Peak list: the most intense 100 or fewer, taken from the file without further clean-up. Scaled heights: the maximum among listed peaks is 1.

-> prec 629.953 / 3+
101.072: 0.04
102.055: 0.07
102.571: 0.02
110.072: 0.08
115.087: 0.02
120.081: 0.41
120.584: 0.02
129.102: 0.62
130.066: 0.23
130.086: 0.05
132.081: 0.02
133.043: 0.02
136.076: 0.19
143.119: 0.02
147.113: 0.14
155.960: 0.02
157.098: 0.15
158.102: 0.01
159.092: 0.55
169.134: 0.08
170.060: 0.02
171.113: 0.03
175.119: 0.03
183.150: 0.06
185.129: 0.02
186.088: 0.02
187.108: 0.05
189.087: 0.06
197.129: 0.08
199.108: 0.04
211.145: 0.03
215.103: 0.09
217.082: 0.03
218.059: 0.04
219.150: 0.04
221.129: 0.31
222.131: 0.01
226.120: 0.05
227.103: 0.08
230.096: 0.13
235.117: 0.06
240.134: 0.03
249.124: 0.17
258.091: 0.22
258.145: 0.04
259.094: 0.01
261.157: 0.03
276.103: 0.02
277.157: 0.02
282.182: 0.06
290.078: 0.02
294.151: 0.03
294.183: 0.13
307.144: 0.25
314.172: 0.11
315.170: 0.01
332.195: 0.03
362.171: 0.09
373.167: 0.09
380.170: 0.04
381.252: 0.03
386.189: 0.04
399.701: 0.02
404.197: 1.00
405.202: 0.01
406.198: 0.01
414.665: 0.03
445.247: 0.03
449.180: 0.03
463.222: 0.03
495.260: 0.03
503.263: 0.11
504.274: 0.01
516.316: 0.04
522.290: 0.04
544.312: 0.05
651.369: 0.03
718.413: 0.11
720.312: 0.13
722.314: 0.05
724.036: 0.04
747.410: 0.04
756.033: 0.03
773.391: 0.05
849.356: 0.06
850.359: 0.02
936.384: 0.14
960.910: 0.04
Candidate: GVTFVDFWSEGC(+57.02)VPC(+57.02)K
Confidence: high, 99%
Mods: carbamidomethylation on C12 and carbamidomethylation on C15 | Calculated mass: 1886.8331 Da
Peak identities:
147.113	y1 +K
307.144	y2 +C(+57.02)
404.197	y3 +P
503.263	y4 +V
720.312	y6 +GC(+57.02)
849.356	y7 +E
936.384	y8 +S
157.098	b2 +GV
258.145	b3 +T
504.274	b5 +FV
130.086	y1-NH3
386.189	y3-H2O
240.134	b3-H2O
129.102	a2
169.134	internal VP-CO
187.108	internal VD-CO
189.087	internal SE-CO
197.129	internal VP
215.103	internal VD
217.082	internal SE
218.059	internal GC(+57.02)
221.129	internal TF-CO
230.096	internal PC(+57.02)-CO
249.124	internal TF
258.091	internal PC(+57.02)
362.171	internal FVD
449.180	internal DFW
463.222	internal TFVD
102.055	E immonium
120.081	F immonium
133.043	C(cam) immonium
159.092	W immonium
158.102	b2 M+1
222.131	internal TF-CO M+1
259.094	internal PC(+57.02) M+1
405.202	y3 M+1
850.359	y7 M+1

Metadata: Experimental condition: organism: Treponema pedis; material: cell pellet. The digestion used trypsin. Data were collected on Q Exactive.